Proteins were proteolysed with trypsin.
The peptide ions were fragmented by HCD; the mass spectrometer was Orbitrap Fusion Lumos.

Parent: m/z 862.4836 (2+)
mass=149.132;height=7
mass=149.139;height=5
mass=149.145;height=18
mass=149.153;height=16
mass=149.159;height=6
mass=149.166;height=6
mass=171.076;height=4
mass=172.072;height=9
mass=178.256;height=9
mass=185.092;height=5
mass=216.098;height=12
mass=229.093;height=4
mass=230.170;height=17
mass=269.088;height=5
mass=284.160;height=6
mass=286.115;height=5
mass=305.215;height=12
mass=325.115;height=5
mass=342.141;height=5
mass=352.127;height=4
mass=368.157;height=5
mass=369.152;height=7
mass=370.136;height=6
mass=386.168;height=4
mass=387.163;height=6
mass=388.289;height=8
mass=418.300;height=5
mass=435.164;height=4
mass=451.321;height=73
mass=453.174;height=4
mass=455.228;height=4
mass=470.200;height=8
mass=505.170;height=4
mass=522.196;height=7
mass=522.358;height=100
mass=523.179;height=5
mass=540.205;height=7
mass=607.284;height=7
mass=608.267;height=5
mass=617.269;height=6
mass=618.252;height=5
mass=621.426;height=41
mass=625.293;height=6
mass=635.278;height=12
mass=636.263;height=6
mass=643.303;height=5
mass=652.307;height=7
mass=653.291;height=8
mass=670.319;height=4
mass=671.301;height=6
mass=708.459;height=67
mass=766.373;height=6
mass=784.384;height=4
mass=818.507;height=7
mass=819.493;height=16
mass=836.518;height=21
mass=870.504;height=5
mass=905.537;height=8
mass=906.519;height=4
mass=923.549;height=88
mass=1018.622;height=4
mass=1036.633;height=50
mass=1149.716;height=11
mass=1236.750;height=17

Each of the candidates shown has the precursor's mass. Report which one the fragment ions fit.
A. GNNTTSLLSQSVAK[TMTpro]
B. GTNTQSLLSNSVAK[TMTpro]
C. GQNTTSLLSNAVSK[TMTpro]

Answer: A
Ion matches (b and y): 12 for A, 4 for B and 2 for C.

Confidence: 0.99
Ions assigned: 172.072 (b2); 216.098 (int(NT)); 229.093 (int(NN)); 269.088 (b3-NH3); 286.115 (b3); 305.215 (whole tag); 369.152 (b4-H2O); 370.136 (b4-NH3); 387.163 (b4); 451.321 (y1); 470.200 (b5-H2O); 522.358 (y2); 621.426 (y3); 670.319 (b7-H2O); 671.301 (b7-NH3); 708.459 (y4); 784.384 (b8-NH3); 818.507 (y5-H2O); 819.493 (y5-NH3); 836.518 (y5); 905.537 (y6-H2O); 906.519 (y6-NH3); 923.549 (y6); 1018.622 (y7-H2O); 1036.633 (y7); 1149.716 (y8); 1236.750 (y9)